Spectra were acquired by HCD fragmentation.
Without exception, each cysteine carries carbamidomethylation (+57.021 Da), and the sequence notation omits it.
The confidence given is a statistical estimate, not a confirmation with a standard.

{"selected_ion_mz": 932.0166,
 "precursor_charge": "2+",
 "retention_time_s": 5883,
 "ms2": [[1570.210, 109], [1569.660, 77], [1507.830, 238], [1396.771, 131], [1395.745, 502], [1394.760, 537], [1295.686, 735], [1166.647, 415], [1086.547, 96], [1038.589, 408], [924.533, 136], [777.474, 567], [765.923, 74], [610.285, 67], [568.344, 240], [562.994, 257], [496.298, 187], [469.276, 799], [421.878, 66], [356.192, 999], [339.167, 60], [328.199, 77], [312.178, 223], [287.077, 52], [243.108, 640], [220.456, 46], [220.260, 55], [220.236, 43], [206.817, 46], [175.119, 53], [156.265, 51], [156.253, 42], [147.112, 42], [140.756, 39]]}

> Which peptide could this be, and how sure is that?
(carb)-AQLLVEQNFPAIAIHR (0.99)

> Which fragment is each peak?
b3	356.192
b4	469.276
y11	1295.686
b2	243.108
y7	777.474
y12	1394.760
y10	1166.647
y9	1038.589
b5	568.344
y13	1507.830
y2	312.178
y4	496.298
y8	924.533
b9	1086.547
a3	328.199
b3-NH3	339.167
y1	175.119

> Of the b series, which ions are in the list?
b2, b3, b4, b5 and b9.